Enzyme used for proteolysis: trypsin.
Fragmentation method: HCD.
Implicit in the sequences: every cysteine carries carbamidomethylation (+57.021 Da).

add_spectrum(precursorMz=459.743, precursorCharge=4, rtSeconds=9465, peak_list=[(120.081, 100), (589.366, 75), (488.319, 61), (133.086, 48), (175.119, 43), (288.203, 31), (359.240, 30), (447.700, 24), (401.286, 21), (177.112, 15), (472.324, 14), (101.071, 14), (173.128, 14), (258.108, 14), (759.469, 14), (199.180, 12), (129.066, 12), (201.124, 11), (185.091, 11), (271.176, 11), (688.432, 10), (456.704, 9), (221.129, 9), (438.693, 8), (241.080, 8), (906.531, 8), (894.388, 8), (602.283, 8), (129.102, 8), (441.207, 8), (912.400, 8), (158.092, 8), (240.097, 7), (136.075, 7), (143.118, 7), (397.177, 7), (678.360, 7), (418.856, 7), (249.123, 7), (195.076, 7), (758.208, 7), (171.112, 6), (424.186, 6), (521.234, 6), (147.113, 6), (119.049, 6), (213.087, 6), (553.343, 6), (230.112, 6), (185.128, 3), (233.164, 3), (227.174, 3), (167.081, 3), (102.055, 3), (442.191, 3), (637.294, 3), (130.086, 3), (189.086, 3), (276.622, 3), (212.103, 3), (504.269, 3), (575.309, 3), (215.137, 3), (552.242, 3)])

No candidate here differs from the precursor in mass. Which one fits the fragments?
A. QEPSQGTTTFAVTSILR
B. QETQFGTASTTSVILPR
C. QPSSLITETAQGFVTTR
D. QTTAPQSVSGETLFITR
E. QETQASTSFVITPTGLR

Selected: A, QEPSQGTTTFAVTSILR.

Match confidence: 99%
Annotation:
101.07: a1
102.06: immonium E
120.08: immonium F
143.12: internal AV-CO
158.09: y1-NH3
167.08: internal PS-H2O
171.11: internal AV
173.13: internal VT-CO
175.12: y1
185.09: internal PS
189.09: internal TS
199.18: internal IL-CO
201.12: internal VT
221.13: internal TF-CO
227.17: internal IL
230.11: a2
240.10: b2-H2O
241.08: b2-NH3
249.12: internal TF
258.11: b2
271.18: y2-NH3
288.20: y2
401.29: y3
424.19: b4-H2O
442.19: b4
488.32: y4
552.24: b5-H2O
589.37: y5
688.43: y6
759.47: y7
906.53: y8
912.40: b9-H2O